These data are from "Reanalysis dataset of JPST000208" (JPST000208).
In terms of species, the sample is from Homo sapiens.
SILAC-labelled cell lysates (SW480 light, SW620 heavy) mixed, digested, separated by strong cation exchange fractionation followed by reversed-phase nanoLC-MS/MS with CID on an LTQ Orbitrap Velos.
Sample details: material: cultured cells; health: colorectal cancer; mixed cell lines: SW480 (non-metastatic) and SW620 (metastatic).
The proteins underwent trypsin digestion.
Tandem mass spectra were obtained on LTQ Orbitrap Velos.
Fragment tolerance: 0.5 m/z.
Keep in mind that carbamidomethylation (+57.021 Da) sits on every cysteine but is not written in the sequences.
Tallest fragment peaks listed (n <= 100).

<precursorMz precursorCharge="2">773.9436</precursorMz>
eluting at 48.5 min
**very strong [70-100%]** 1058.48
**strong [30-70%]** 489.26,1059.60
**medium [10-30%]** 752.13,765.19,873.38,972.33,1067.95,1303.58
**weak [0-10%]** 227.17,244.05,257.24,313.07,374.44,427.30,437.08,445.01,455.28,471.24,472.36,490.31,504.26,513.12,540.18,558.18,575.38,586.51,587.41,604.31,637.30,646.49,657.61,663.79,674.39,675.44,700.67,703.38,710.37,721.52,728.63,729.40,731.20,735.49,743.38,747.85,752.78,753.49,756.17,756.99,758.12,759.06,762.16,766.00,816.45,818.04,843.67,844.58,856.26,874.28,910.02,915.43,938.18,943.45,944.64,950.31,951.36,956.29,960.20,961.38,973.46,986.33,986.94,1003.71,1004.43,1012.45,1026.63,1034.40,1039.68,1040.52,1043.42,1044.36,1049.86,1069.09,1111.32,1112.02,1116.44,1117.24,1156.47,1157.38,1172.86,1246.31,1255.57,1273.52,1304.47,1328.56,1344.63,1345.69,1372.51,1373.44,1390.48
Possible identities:
* SRFLAVGLVDNTVR (99%)
Mods: none | Chemical formula: C68H115N21O20 | Theoretical neutral mass: 1545.8627 Da | Mass error: +6.4 ppm | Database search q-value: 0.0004 | Measured neutral mass: 1545.873 Da
Ions assigned: b2 = 244.05, y4-H2O = 471.24, b9(2+) = 472.36, y4 = 489.26, y4+i = 490.31, b4 = 504.26, b5-NH3 = 558.18, b5 = 575.38, y5 = 604.31, b6 = 674.39, b7 = 731.20, y8-NH3 = 856.26, y8 = 873.38, y8+i = 874.28, b9 = 943.45, b9+i = 944.64, y9 = 972.33, y9+i = 973.46, b10-H2O = 1040.52, y10 = 1043.42, y10+i = 1044.36, b10 = 1058.48, b10+i = 1059.60, y11 = 1156.47, y11+i = 1157.38, b12-H2O = 1255.57, b12 = 1273.52, y12 = 1303.58, y12+i = 1304.47, b13 = 1372.51, b13+i = 1373.44